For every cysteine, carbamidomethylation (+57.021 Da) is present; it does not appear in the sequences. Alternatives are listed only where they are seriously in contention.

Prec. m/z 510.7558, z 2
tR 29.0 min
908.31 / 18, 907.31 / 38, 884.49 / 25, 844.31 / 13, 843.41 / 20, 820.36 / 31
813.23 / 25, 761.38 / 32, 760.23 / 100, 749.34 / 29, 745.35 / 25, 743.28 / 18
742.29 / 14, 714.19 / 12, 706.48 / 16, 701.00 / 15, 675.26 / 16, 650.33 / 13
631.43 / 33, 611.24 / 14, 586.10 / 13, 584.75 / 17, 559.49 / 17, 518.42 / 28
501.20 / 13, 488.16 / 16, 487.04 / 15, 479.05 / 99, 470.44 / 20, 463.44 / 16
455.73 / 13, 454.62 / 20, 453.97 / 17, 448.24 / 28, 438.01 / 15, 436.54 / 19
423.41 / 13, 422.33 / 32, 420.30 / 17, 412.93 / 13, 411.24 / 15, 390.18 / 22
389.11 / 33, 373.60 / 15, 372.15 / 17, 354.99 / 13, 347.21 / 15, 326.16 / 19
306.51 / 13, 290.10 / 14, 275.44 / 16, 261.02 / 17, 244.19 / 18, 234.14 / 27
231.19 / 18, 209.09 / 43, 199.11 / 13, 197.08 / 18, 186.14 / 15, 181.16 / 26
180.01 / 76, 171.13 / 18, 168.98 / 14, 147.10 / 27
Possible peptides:
- IM[+15.9949]EIENQK (confidence 99%)
Calculated monoisotopic mass: 1019.4957 Da
Precursor error: +1.3 ppm
Intensity explained: 23%
Bond coverage: 6 of 7
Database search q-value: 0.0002
Protein: Ribose-5-phosphate isomerase B (rpiB, D6GS78)
Organism: Filifactor alocis
Observed mass: 1019.497 Da
Fragment matches: y1 = 147.10; b2 = 261.02; b3-H2O or y3-NH3 = 372.15; y3 = 389.11; y4 = 518.42; y5 = 631.43; y6 = 760.23; y6 M+1 = 761.38; y7 = 907.31; y7 M+1 = 908.31

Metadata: Taxon: Filifactor alocis. The proteins had been digested by trypsin. Fragmentation was carried out by HCD, with Orbitrap Fusion as the instrument. Expect fragment mass errors of up to 0.5 m/z.